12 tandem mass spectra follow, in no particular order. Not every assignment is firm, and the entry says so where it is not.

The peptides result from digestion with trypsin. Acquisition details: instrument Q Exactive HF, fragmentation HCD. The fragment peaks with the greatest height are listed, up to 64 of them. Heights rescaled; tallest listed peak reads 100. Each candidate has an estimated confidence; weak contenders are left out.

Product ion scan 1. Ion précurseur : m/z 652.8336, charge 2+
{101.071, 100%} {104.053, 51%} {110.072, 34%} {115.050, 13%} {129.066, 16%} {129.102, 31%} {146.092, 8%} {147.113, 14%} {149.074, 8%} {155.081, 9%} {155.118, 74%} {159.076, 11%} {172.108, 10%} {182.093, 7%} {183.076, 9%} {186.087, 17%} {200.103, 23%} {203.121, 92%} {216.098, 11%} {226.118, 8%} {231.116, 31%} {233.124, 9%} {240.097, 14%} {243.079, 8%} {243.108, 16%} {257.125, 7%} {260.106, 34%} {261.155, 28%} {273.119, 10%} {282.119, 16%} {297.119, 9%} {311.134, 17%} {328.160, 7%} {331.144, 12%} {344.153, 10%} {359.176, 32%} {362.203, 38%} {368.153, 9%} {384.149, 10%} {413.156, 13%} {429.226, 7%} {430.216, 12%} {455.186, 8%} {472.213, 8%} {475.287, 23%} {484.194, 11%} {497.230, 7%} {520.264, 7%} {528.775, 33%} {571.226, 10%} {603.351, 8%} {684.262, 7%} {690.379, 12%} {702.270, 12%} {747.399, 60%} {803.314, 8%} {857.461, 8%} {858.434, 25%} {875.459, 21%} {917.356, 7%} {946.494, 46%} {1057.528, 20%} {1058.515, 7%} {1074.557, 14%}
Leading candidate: VMQAQGSQLTNK
Certainty: 99%
Order not fixed by the main ion series: V1-M2
Annotation:
* 101.071 = immonium Q
* 104.053 = immonium M
* 129.102 = y1-18
* 147.113 = y1
* 172.108 = int QA-28
* 186.087 = int QG
* 200.103 = int QA
* 203.121 = a2
* 216.098 = int SQ
* 231.116 = b2
* 257.125 = int AQG
* 260.106 = int MQ
* 261.155 = y2
* 273.119 = int QGS
* 328.160 = int QAQ
* 331.144 = int MQA
* 359.176 = b3
* 362.203 = y3
* 429.226 = y8-18(2+)
* 430.216 = b4
* 475.287 = y4
* 528.775 = y10-18(2+)
* 603.351 = y5
* 690.379 = y6
* 747.399 = y7
* 858.434 = y8-17
* 875.459 = y8
* 946.494 = y9
* 1057.528 = y10-17
* 1074.557 = y10

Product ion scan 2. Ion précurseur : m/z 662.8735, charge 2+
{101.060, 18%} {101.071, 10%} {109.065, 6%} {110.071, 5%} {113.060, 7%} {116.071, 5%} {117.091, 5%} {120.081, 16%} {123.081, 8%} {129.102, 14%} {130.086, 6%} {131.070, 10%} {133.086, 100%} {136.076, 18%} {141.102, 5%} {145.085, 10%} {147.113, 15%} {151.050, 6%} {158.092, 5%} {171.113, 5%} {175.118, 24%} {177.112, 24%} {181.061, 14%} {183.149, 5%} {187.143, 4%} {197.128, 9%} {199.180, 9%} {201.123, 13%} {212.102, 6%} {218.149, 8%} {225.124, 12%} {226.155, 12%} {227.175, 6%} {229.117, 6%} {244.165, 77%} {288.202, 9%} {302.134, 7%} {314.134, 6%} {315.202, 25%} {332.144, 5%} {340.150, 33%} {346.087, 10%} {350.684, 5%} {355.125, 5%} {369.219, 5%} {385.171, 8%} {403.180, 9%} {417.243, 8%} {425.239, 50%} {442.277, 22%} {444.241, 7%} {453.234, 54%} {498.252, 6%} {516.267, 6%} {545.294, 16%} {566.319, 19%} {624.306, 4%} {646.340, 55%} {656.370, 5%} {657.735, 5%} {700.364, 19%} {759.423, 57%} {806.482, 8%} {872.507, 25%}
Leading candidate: [-17.0265]-QLDLLITTEAPK
Certainty: 99%
Order not fixed by the main ion series: Q1-L2
Annotation:
* 101.071 = immonium Q
* 129.102 = y1-18
* 130.086 = y1-17
* 147.113 = y1
* 197.128 = a2
* 199.180 = int LL-28
* 201.123 = int LD-28
* 225.124 = b2
* 226.155 = y2-18
* 227.175 = int LL
* 229.117 = int LD
* 244.165 = y2
* 302.134 = int TEA
* 314.134 = int TTE-18
* 315.202 = y3
* 332.144 = int TTE
* 340.150 = b3
* 403.180 = int TTEA
* 425.239 = a4
* 444.241 = y4
* 453.234 = b4
* 545.294 = y5
* 566.319 = b5
* 646.340 = y6
* 759.423 = y7
* 872.507 = y8

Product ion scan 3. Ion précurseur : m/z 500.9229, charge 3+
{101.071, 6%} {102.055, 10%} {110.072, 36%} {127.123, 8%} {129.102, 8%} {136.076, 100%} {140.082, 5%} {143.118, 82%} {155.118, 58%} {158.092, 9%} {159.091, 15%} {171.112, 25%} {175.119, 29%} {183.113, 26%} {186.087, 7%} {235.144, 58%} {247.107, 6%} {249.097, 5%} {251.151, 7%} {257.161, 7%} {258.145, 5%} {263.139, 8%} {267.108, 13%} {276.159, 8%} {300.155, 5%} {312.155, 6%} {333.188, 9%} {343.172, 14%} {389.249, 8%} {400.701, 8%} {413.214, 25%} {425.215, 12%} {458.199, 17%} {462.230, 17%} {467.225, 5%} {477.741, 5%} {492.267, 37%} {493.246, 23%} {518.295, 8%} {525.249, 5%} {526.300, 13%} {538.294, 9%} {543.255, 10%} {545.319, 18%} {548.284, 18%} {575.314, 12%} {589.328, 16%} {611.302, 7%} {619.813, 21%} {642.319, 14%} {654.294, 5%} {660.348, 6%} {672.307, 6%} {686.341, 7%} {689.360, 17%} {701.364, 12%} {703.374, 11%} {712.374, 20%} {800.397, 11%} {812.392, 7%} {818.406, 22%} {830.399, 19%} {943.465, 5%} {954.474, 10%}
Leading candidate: YVGGGLNQHIESAR
Certainty: 99%
Order not fixed by the main ion series: Y1-V2, G3-L6, N7-Q8, S12-A13
Annotation:
* 101.071 = immonium Q
* 102.055 = immonium E
* 110.072 = immonium H
* 136.076 = immonium Y
* 158.092 = y1-17
* 175.119 = y1
* 235.144 = a2
* 263.139 = b2
* 333.188 = y3
* 413.214 = int GLNQ
* 462.230 = y4
* 467.225 = int HIES
* 477.741 = y8(2+)
* 575.314 = y5
* 611.302 = y12-17(2+)
* 619.813 = y12(2+)
* 660.348 = y13-18(2+)
* 712.374 = y6
* 954.474 = y8

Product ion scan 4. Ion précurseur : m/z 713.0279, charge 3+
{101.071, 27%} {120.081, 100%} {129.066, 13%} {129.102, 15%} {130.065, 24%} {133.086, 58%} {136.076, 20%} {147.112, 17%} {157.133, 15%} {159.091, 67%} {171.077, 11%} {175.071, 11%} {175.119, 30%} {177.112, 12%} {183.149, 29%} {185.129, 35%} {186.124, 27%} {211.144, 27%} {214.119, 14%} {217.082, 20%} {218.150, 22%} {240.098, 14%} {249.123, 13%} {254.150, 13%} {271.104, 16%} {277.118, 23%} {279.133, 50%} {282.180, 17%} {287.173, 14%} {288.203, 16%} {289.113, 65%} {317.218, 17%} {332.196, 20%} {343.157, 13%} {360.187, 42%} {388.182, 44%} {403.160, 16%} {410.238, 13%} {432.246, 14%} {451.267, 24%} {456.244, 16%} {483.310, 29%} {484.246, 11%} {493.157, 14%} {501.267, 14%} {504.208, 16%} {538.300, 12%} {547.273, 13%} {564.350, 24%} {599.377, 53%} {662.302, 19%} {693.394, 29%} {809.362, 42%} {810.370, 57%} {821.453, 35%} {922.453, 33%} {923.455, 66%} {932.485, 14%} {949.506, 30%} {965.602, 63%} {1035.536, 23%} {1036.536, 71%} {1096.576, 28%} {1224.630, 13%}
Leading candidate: TDWTPLAQQFQQELYLR
Certainty: 99%
Order not fixed by the main ion series: T1-D2, P5-Q8
Annotation:
* 101.071 = immonium Q
* 120.081 = immonium F
* 136.076 = immonium Y
* 159.091 = immonium W
* 175.119 = y1
* 217.082 = b2
* 282.180 = int PLA
* 288.203 = y2
* 403.160 = b3
* 410.238 = int PLAQ
* 451.267 = y3
* 504.208 = b4
* 538.300 = int PLAQQ
* 564.350 = y4
* 693.394 = y5
* 821.453 = y6
* 932.485 = y7-17
* 949.506 = y7
* 1096.576 = y8
* 1224.630 = y9

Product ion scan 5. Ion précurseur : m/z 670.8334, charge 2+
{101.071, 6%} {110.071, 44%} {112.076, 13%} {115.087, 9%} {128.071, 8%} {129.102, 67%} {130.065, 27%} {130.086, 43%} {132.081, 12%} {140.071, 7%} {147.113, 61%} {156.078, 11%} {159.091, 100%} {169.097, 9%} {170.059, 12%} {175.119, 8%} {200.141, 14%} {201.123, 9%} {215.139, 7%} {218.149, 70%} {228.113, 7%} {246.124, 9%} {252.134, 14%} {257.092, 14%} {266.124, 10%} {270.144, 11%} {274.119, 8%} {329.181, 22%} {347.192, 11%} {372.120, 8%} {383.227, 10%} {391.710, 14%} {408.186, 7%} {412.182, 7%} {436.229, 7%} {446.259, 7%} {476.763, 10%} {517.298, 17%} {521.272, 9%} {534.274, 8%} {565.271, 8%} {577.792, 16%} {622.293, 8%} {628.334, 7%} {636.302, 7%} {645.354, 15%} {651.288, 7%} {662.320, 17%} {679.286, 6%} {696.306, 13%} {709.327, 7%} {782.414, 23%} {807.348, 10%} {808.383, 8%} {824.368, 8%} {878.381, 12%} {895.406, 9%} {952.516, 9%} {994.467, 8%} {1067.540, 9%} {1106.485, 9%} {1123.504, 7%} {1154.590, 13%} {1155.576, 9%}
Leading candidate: WSDGLHQAVEAK
Certainty: 99%
Order not fixed by the main ion series: G4-L5
Annotation:
* 101.071 = immonium Q
* 110.071 = immonium H
* 129.102 = y1-18
* 130.086 = y1-17
* 147.113 = y1
* 159.091 = immonium W
* 200.141 = y2-18
* 201.123 = y2-17
* 218.149 = y2
* 246.124 = a2
* 266.124 = int HQ
* 274.119 = b2
* 329.181 = y3-18
* 347.192 = y3
* 391.710 = y7(2+)
* 436.229 = int GLHQ
* 446.259 = y4
* 476.763 = y9(2+)
* 517.298 = y5
* 534.274 = y10(2+)
* 577.792 = y11(2+)
* 628.334 = y6-17
* 645.354 = y6
* 662.320 = precursor-17(2+)
* 696.306 = b6
* 782.414 = y7
* 807.348 = b7-17
* 824.368 = b7
* 878.381 = b8-17
* 895.406 = b8
* 952.516 = y9
* 994.467 = b9
* 1067.540 = y10
* 1106.485 = b10-17
* 1123.504 = b10
* 1154.590 = y11

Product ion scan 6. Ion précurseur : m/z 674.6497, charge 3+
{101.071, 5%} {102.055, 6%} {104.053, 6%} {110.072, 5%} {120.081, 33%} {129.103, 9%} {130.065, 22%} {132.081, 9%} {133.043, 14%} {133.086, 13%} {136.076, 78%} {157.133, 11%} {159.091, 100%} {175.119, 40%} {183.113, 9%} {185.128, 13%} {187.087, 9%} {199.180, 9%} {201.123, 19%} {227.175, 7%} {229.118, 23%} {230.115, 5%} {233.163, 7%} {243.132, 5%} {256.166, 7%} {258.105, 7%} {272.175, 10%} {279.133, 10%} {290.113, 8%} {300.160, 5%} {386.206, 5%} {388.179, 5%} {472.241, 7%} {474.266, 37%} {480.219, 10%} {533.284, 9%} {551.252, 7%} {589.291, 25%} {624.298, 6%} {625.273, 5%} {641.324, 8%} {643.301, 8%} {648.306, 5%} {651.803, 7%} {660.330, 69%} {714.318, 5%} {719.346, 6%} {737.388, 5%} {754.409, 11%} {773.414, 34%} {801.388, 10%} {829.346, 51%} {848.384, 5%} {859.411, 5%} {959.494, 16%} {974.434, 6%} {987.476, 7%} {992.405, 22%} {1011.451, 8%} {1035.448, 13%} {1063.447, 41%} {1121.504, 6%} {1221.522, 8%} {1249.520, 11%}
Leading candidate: [-17.0265]-QRPDAYDYAWLADALDR
Certainty: 99%
Order not fixed by the main ion series: Q1-D4, A14-D16
Annotation:
* 101.071 = immonium Q
* 136.076 = immonium Y
* 157.133 = int LA-28
* 159.091 = immonium W
* 175.119 = y1
* 185.128 = int LA
* 201.123 = int LD-28
* 229.118 = int LD
* 386.206 = y3-17
* 474.266 = y4
* 480.219 = b4
* 551.252 = b5
* 589.291 = y5
* 643.301 = y6-17
* 660.330 = y6
* 714.318 = b6
* 773.414 = y7
* 829.346 = b7
* 959.494 = y8
* 992.405 = b8
* 1035.448 = a9
* 1063.447 = b9
* 1221.522 = a10
* 1249.520 = b10

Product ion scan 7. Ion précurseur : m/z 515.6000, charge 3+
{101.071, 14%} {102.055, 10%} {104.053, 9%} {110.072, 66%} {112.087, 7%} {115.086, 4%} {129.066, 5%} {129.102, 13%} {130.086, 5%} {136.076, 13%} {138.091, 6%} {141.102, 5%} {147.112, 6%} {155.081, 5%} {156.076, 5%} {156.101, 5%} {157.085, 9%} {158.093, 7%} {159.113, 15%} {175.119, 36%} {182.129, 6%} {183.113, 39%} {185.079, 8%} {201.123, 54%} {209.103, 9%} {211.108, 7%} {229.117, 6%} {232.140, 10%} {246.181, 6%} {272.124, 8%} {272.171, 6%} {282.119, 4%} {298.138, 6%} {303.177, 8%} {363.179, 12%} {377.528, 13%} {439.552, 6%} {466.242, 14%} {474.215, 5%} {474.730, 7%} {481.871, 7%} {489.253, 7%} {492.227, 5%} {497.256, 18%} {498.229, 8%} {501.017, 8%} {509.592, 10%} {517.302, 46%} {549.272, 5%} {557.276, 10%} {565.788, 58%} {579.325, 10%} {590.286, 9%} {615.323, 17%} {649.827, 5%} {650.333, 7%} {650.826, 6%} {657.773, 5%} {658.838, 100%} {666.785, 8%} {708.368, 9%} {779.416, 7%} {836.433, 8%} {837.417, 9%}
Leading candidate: EVSVHREEIYQR
Certainty: 99%
Order not fixed by the main ion series: E1-V2, R6-E7
Annotation:
* 101.071 = immonium Q
* 102.055 = a1
* 110.072 = immonium H
* 112.087 = immonium R-17
* 136.076 = immonium Y
* 158.093 = y1-17
* 175.119 = y1
* 201.123 = a2
* 211.108 = b2-18
* 229.117 = b2
* 298.138 = b3-18
* 303.177 = y2
* 466.242 = y3
* 474.730 = b8-18(2+)
* 497.256 = y7(2+)
* 509.592 = precursor-18(3+)
* 557.276 = y8-17(2+)
* 565.788 = y8(2+)
* 579.325 = y4
* 615.323 = y9(2+)
* 649.827 = y10-18(2+)
* 650.333 = y10-18(2+) M+1
* 658.838 = y10(2+)
* 837.417 = b7

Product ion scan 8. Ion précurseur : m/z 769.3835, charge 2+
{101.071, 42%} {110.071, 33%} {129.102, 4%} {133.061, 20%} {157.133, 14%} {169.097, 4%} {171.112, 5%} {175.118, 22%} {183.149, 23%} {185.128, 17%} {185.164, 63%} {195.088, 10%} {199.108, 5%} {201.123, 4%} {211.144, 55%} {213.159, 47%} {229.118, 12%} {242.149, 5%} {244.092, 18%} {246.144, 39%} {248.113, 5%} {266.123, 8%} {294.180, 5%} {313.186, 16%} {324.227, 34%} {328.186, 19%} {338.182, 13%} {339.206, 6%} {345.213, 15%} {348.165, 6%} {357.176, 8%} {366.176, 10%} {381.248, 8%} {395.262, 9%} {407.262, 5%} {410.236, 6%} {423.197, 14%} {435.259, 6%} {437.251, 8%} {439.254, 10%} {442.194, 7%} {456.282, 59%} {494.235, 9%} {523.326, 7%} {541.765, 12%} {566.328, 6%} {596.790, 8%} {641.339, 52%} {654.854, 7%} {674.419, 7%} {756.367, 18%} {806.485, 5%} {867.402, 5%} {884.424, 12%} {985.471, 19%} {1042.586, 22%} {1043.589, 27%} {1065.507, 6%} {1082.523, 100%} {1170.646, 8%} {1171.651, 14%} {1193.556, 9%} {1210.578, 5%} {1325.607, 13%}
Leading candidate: VLDQPTQDGFVYR
Certainty: 99%
Order not fixed by the main ion series: V1-L2, G9-F10
Annotation:
* 101.071 = immonium Q
* 175.118 = y1
* 185.164 = a2
* 213.159 = b2
* 328.186 = b3
* 338.182 = y2
* 357.176 = int LDQ
* 437.251 = y3
* 442.194 = int DQPT
* 541.765 = y9(2+)
* 596.790 = y10-18(2+)
* 641.339 = y5
* 756.367 = y6
* 867.402 = y7-17
* 884.424 = y7
* 985.471 = y8
* 1082.523 = y9
* 1193.556 = y10-17
* 1210.578 = y10
* 1325.607 = y11

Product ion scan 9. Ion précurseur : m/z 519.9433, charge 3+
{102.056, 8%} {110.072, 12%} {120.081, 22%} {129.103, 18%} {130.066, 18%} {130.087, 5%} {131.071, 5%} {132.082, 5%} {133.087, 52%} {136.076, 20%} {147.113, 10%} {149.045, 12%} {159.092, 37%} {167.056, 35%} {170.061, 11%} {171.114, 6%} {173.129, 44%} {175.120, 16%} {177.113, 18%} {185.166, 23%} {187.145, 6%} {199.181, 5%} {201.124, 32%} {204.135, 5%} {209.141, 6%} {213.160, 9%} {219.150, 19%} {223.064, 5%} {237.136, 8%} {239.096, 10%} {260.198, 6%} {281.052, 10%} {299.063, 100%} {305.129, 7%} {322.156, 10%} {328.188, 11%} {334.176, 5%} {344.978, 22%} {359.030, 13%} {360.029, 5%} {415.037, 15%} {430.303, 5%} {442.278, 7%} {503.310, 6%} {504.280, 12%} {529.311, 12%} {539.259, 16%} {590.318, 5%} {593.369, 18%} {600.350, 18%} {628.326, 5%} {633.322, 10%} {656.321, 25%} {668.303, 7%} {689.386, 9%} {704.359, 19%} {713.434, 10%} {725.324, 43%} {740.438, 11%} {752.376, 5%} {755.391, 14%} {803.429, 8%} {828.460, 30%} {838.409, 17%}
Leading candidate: RPIC[+57.0215]EVVAESIER
Certainty: 90%
Order not fixed by the main ion series: R1-E5, S10-E12
Annotation:
* 102.056 = immonium E
* 175.120 = y1
* 237.136 = b2-17
* 504.280 = y4
* 628.326 = a5
* 633.322 = y5
* 656.321 = b5
* 704.359 = y6
* 755.391 = b6
* 803.429 = y7

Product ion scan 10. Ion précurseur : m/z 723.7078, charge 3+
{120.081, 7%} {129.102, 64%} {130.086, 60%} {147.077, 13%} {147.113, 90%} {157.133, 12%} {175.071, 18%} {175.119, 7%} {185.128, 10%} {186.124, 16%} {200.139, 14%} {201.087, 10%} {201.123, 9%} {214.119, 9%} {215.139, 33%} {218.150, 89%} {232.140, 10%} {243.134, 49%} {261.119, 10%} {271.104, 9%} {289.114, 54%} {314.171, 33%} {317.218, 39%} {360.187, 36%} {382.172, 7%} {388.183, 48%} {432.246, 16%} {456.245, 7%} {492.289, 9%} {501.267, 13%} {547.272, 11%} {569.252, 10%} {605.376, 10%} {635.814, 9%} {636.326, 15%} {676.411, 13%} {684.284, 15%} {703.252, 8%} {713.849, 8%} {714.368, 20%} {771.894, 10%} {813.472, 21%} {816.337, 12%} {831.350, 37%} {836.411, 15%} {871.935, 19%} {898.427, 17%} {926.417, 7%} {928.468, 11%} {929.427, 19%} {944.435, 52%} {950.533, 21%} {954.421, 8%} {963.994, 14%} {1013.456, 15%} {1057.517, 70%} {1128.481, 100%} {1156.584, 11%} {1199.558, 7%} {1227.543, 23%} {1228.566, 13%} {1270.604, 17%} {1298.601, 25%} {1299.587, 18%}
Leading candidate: IEALAEDFSDKHHALFLGR
Certainty: 99%
Order not fixed by the main ion series: I1-E2, D7-K11, F16-L17
Annotation:
* 120.081 = immonium F
* 175.119 = y1
* 215.139 = a2
* 232.140 = y2
* 243.134 = b2
* 314.171 = b3
* 492.289 = y4
* 605.376 = y5
* 676.411 = y6
* 771.894 = y13(2+)
* 813.472 = y7
* 836.411 = y14(2+)
* 871.935 = y15(2+)
* 928.468 = y16(2+)
* 950.533 = y8
* 963.994 = y17(2+)

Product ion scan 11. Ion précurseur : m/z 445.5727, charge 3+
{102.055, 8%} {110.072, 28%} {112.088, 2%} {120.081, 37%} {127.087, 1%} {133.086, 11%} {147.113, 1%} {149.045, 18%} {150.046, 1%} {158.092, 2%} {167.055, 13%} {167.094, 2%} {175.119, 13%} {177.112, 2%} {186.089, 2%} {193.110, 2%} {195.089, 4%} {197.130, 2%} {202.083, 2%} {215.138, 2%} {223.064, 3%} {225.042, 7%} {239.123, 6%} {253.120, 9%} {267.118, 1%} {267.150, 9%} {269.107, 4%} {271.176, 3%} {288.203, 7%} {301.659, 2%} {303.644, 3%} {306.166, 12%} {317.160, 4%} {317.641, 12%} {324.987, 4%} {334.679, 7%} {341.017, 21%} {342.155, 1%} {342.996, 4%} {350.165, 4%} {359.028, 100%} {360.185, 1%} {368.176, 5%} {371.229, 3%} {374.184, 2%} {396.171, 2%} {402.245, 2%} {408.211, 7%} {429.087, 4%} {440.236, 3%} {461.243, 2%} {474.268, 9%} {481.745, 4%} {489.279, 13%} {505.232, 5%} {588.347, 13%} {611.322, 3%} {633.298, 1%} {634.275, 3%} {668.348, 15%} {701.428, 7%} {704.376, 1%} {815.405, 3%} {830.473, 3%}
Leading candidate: HMVHELVSNLR
Certainty: 99%
Order not fixed by the main ion series: H1-M2
Annotation:
* 102.055 = immonium E
* 110.072 = immonium H
* 112.088 = immonium R-17
* 158.092 = y1-17
* 175.119 = y1
* 253.120 = b4(2+)
* 269.107 = b2
* 271.176 = y2-17
* 288.203 = y2
* 317.641 = b5(2+)
* 350.165 = b3-18
* 368.176 = b3
* 374.184 = b6(2+)
* 402.245 = y3
* 489.279 = y4
* 505.232 = b4
* 588.347 = y5
* 634.275 = b5
* 701.428 = y6
* 830.473 = y7

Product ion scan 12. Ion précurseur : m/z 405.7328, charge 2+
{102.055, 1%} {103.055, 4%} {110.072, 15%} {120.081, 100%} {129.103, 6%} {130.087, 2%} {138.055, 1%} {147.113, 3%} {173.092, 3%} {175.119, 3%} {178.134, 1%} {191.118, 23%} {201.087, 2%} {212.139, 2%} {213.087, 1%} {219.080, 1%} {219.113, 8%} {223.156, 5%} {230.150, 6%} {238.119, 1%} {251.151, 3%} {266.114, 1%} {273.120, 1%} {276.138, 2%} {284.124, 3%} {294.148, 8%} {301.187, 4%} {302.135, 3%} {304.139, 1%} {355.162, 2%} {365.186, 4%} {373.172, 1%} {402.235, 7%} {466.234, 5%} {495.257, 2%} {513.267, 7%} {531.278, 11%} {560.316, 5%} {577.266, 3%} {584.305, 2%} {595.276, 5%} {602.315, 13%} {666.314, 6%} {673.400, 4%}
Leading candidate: HLSNALR
Certainty: 60%
Other candidates: HISNAIR (25%)
Annotation (first sequence):
* 110.072 = immonium H
* 175.119 = y1
* 223.156 = a2
* 251.151 = b2
* 560.316 = y5
* 673.400 = y6